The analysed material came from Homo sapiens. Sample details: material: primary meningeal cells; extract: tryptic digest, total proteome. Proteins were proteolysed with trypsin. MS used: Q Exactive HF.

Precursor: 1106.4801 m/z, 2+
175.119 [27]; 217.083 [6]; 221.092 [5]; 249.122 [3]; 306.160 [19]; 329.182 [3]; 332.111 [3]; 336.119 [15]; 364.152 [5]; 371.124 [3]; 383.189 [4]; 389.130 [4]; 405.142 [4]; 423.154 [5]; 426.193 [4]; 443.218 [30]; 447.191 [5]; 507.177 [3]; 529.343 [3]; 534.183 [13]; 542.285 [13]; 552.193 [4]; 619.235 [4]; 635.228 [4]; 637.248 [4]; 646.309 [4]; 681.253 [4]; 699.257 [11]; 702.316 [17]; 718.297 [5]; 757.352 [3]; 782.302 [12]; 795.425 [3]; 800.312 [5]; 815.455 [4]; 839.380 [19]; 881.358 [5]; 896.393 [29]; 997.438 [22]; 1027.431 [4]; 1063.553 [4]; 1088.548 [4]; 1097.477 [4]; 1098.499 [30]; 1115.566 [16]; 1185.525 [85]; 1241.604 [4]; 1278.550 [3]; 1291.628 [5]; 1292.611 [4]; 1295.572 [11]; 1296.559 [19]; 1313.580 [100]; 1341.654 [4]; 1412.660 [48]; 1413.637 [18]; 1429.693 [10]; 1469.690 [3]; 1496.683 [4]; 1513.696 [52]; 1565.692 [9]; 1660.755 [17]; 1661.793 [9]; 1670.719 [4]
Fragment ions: 175.119 y1 | 306.160 y2 | 443.218 y3 | 542.285 y4 | 702.316 y5 | 839.380 y6 | 896.393 y7 | 997.438 y8 | 1098.499 y9 | 1185.525 y10 | 1313.580 y11 | 1412.660 y12 | 1513.696 y13 | 757.352 y13++ | 1660.755 y14 | 221.092 b2 | 336.119 b3 | 423.154 b4 | 552.193 b5 | 699.257 b6 | 800.312 b7 | 1027.431 b9 | 426.193 y3-NH3 | 1295.572 y11-H2O | 1296.559 y11-NH3 | 1496.683 y13-NH3 | 405.142 b4-H2O | 534.183 b5-H2O | 681.253 b6-H2O | 782.302 b7-H2O | 881.358 b8-H2O | 1097.477 precursor-H2O++ | 217.083 internal-SE | 249.122 internal-FT | 329.182 internal-TVQ | 332.111 internal-DSE | 364.152 internal-SEF | 389.130 internal-GDSE
Sequences that fit:
1. YGDSEFTVQSTTGHC(cam)VHMR [99%]
Mods: carbamidomethylation on C15
Mass error: -0.8 ppm
Explained intensity: 82%
Cleavages seen: 17 of 18
Measured neutral mass: 2210.946 Da